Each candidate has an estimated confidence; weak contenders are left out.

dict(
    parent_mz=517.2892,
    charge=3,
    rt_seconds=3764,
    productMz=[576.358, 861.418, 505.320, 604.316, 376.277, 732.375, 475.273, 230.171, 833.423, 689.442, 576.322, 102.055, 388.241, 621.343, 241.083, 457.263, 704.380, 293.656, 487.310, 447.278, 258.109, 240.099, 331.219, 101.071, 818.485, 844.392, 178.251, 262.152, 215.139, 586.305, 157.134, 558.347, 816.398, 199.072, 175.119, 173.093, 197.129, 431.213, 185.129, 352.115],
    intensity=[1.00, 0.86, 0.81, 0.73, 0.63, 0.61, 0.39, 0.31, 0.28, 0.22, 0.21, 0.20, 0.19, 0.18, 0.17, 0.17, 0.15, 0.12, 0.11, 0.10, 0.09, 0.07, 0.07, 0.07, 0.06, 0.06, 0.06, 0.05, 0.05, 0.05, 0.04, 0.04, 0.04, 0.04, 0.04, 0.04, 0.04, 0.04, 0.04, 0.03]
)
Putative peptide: [TMT6plex]-TGSEQELAEK[TMT6plex]
Estimated probability: 0.99
Modifications: a TMT 6/10/11-plex tag on the N-terminus and a TMT 6/10/11-plex tag on K10
Formula: C60[13C]8H114N14[15N]2O24
Monoisotopic mass: 1548.8401 Da
Intensity explained: 89%
Backbone bonds with an ion: 9 of 9
Species: Desulfitobacterium hafniense
Precursor neutral mass: 1548.846 Da
Annotated peaks: 576.358 is y3 | 861.418 is b6 | 505.320 is y2 | 604.316 is b4 | 376.277 is y1 | 732.375 is b5 | 475.273 is b3 | 230.171 is cleaved tag | 833.423 is a6 | 689.442 is y4 | 576.322 is a4 | 102.055 is Imm-E | 388.241 is b2 | 457.263 is b3-H2O | 704.380 is a5 | 487.310 is y2-H2O | 447.278 is a3 | 258.109 is int EQ | 240.099 is int EQ-H2O | 331.219 is b1 | 101.071 is Imm-Q | 818.485 is y5 | 844.392 is b6-NH3 | 586.305 is b4-H2O | 157.134 is int LA-CO | 558.347 is y3-H2O | 185.129 is int LA

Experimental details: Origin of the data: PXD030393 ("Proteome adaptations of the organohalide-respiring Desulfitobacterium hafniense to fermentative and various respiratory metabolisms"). Sample from Desulfitobacterium hafniense DCB-2. Sample conditions: strain: DCB-2; material: cells; extract: OFF-Gel peptide fraction; fraction: 01. The peptides come from proteins digested with trypsin. Data were collected with HCD fragmentation on Orbitrap Fusion Lumos.